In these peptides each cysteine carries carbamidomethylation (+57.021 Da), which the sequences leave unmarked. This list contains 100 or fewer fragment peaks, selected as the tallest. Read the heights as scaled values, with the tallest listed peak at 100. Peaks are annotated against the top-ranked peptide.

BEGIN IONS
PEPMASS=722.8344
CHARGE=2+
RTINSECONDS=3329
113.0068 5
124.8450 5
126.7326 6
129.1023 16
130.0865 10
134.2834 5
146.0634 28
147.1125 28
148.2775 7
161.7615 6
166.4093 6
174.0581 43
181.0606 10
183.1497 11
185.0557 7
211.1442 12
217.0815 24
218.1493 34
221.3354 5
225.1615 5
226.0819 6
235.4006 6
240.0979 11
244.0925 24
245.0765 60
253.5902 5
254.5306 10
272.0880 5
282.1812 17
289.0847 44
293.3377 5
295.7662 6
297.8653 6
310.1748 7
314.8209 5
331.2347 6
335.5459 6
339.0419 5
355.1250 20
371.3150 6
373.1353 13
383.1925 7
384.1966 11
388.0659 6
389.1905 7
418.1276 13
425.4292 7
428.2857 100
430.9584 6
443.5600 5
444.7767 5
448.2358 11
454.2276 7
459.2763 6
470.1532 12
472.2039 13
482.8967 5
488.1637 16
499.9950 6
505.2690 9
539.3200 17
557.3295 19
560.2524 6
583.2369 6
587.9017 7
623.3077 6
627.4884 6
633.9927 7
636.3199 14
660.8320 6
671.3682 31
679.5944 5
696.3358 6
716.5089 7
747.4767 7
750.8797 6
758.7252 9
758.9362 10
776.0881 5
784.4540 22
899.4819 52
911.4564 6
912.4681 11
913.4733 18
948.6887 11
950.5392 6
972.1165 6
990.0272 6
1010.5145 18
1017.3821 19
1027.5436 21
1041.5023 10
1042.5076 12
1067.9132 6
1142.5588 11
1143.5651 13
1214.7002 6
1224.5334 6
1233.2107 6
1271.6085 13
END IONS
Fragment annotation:
147.1125: y1 +K
218.1493: y2 +A
331.2347: y3 +L
428.2857: y4 +P
557.3295: y5 +E
671.3682: y6 +N
784.4540: y7 +L
899.4819: y8 +D
1027.5436: y9 +Q
1271.6085: y11 +DE
174.0581: b1 +(+42.01)-M
289.0847: b2 +D
418.1276: b3 +E
1017.3821: b8
129.1023: y1-H2O
130.0865: y1-NH3
539.3200: y5-H2O
1010.5145: y9-NH3
505.2690: y9-H2O 2+
146.0634: a1
183.1497: int PL-CO
211.1442: int PL
217.0815: int DE-CO
244.0925: int QD
245.0765: int DE
282.1812: int PLA
355.1250: int DEQ-H2O
373.1353: int DEQ
454.2276: int LNEP
472.2039: int DLNE
488.1637: int DEQD
Rank 1: (+42.01)-MDEQDLNEPLAK
Est. probability: 0.99
Modifications: acetylation on the N-terminus | Elemental formula: C60H97N15O24S | Calculated monoisotopic mass: 1443.6552 Da | Mass error: -0.6 ppm | Cleavages seen: 11 of 11 | Protein: Sarcolemmal membrane-associated protein (SLMAP, Q14BN4) | Position in protein: 467-478 | Species: Homo sapiens | Neutral mass: 1443.654 Da | Order not shown by the fragments: none

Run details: Source organism: Homo sapiens. Sample conditions: clinical group: histologically normal; time: adult; material: colon; extract: basic reversed-phase peptide fractionation; method: basic reversed-phase fractionation, LTQ Orbitrap Elite; fraction: 16. Dissociation method: HCD.